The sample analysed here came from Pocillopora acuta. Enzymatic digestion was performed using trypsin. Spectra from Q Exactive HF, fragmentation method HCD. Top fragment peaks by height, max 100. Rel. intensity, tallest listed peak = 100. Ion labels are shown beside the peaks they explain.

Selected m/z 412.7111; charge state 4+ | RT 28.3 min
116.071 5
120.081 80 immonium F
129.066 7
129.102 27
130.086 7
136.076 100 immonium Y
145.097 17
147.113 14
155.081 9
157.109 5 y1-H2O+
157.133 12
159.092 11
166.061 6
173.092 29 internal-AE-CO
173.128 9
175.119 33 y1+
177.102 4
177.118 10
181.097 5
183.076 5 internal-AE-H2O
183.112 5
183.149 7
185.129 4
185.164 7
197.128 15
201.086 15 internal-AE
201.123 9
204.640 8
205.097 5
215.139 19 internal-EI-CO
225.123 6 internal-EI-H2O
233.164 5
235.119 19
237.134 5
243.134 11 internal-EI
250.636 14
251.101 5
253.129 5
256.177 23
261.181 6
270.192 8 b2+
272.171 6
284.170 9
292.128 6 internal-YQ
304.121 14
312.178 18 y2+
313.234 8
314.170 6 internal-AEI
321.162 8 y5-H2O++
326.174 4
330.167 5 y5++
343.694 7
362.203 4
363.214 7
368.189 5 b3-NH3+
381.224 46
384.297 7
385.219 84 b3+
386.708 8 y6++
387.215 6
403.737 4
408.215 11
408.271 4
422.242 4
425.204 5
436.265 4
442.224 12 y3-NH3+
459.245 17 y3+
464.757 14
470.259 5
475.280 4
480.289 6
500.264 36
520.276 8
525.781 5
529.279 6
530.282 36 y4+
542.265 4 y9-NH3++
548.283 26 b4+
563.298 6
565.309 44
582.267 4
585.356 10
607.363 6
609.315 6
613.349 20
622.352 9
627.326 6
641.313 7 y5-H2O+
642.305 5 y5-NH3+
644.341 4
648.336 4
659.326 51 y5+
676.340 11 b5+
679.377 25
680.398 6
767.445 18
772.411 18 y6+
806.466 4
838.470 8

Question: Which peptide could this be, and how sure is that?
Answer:
* RLDYQAEIEAFHR	0.99
Another precursor seems to contribute: RVPM(ox)IVTASSLVPHK [z=4] - y1+ 147.113, b2+ 256.177, y2+ 284.170, y3+ 381.224, b4+ 500.264, b5+ 613.349, y7+ 767.445